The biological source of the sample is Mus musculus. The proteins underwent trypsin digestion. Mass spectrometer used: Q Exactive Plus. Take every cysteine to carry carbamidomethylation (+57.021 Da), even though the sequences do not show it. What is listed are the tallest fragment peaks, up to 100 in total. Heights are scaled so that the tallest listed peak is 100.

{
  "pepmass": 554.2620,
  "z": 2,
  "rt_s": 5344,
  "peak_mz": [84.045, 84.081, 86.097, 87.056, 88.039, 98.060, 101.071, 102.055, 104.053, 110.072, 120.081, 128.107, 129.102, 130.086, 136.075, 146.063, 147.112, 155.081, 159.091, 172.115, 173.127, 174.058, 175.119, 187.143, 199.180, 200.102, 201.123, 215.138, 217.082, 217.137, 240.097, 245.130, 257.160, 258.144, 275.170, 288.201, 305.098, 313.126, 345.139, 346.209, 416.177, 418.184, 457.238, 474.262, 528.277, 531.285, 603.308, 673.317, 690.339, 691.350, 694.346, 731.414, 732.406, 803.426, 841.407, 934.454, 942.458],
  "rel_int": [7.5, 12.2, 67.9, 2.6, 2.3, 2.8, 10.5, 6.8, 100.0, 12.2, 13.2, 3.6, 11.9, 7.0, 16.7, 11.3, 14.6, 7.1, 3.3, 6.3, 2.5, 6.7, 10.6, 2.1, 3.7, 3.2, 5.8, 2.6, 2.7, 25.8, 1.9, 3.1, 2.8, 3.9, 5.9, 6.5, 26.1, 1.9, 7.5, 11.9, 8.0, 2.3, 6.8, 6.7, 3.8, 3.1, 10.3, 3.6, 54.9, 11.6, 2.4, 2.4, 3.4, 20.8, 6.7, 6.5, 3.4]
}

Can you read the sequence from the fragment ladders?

The neutral mass calculated from the precursor m/z 554.2620 and charge 2+ is 1106.509 Da.

y series (read from the C-terminus; start 19.018, water plus a proton):
y1 147.112: +128.094 = K
y2 275.170: +128.058 = Q
y3 346.209: +71.039 = A
y4 474.262: +128.053 = Q
y5 603.308: +129.046 = E
y6 690.339: +87.031 = S
y7 803.426: +113.087 = L/I
The last y ion falls 304.09 short of MH+, which corresponds to an unread stretch

In the b series, reading runs from the N-terminus and begins at a proton (1.007):
b1 174.058: +173.051 = M with the terminal +42.01
b2 305.098: +131.040 = M
b3 418.184: +113.086 = L/I

For the matched peptide, (ac)-MMLSEQAQK, the calculated mass is 1106.510 Da. Note that the steps do not separate L from I.

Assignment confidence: firm
Peak labels:
104.053,Imm-M
86.097,Imm-L/I
690.339,y6
305.098,b2
217.137,internal-ML-CO
803.426,y7
147.112,y1
84.081,Imm-K-NH3
346.209,y3
129.102,y1-H2O
146.063,a1
101.071,Imm-Q
603.308,y5
416.177,internal-SEQA
84.045,Imm-E-H2O
345.139,internal-SEQ
130.086,y1-NH3
457.238,y4-NH3
102.055,Imm-E
474.262,y4
174.058,b1
275.170,y2
201.123,internal-LS
258.144,y2-NH3
673.317,y6-NH3
200.102,internal-QA
245.130,internal-ML
257.160,y2-H2O
217.082,internal-SE
173.127,internal-LS-CO
418.184,b3